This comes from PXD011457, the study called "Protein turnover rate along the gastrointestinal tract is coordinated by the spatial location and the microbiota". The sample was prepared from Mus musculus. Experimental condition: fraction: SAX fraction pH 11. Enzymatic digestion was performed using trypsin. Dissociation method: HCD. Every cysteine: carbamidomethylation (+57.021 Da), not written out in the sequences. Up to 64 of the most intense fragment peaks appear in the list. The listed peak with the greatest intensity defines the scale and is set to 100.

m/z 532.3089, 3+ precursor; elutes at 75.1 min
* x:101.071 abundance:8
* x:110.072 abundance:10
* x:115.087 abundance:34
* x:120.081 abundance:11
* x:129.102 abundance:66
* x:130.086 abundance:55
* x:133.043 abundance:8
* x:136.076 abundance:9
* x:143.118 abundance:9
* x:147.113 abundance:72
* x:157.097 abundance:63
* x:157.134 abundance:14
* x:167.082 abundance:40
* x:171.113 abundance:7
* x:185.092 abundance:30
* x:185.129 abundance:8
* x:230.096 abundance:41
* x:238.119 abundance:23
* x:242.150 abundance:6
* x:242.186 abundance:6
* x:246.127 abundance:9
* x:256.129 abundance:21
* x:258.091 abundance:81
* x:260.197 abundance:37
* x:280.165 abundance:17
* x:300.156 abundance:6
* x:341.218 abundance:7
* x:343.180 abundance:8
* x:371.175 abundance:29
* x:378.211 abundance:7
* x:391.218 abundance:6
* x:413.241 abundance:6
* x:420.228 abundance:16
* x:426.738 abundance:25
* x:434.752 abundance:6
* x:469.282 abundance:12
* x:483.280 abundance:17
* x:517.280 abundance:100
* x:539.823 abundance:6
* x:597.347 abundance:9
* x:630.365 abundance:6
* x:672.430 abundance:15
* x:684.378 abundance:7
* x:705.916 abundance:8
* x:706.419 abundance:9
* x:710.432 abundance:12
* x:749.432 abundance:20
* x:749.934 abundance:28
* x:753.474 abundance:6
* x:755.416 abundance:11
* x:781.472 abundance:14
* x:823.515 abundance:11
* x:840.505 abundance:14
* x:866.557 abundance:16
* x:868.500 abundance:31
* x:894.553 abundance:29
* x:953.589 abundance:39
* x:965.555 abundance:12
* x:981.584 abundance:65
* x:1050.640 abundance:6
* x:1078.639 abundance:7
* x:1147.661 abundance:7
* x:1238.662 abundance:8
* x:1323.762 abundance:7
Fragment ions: 147.11: y1 +K, 260.20: y2 +I, 420.23: y3 +C, 517.28: y4 +P, 630.37: y5 +L, 705.92: y12 2+, 749.43: y13 2+ +S, 185.09: b2 +PS, 256.13: b3 +A, 391.22: b7 2+, 426.74: b8 2+ +A, 965.56: b9 +I, 483.28: b9 2+, 1078.64: b10 +L, 539.82: b10 2+, 129.10: y1-H2O, 130.09: y1-NH3, 242.19: y2-H2O, 167.08: b2-H2O, 238.12: b3-H2O, 157.10: a2, 1050.64: a10, 157.13: int(AI-CO), 185.13: int(AI), 230.10: int(PC-CO), 242.15: int(IQ), 258.09: int(PC), 371.18: int(LPC), 101.07: Q immonium, 133.04: C(cam) immonium, 706.42: y12 2+ iso1, 749.93: y13 2+ iso1
Candidate peptides:
- PSAIQQRAILPCIK [0.50]
- PSAIQQRAIIPCIK [0.50]
Observed mass: 1593.905 Da